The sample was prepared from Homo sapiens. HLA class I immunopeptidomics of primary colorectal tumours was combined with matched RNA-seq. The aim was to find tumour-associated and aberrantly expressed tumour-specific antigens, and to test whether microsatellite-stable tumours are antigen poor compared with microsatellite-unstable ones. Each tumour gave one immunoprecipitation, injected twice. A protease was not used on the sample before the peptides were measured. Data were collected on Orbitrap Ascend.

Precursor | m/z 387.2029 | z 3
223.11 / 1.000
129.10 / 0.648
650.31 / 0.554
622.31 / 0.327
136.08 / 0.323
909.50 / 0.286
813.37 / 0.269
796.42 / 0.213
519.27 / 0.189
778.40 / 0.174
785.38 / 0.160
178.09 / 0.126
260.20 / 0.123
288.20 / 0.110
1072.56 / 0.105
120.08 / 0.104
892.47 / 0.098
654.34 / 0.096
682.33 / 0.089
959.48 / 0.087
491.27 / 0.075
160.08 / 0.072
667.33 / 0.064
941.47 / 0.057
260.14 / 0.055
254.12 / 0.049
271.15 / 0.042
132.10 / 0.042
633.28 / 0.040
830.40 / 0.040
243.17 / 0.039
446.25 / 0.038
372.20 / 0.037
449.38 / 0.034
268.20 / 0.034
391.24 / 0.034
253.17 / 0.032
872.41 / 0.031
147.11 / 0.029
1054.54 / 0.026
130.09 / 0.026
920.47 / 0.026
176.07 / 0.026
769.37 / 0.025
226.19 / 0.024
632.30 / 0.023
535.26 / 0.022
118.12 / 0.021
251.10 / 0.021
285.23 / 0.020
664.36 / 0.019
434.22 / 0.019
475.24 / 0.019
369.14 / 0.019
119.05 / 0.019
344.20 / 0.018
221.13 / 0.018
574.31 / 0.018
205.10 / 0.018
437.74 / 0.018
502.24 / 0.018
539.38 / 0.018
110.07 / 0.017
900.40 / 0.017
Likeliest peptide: SYNRTFMKL [secure, 99%]
Mods: none | Elemental formula: C52H82N14O14S | Calculated mass: 1158.5856 Da | Share of listed intensity explained: 40% | Bonds covered: 5 of 8 | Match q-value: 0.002 | Measured neutral mass: 1158.587 Da | Order not shown by the fragments: N3-F6
Ions assigned: 120.08: imm. F | 132.10: y1 | 136.08: imm. Y | 223.11: a2 | 243.17: y2-NH3 | 251.10: b2 | 260.20: y2 | 372.20: int(NRT) | 391.24: y3 | 434.22: int(YNR) | 446.25: y7-H2O²⁺ | 519.27: int(NRTF) | 535.26: int(YNRT) | 769.37: b6 | 872.41: a7 | 892.47: y7-NH3 | 900.40: b7 | 909.50: y7 | 1072.56: y8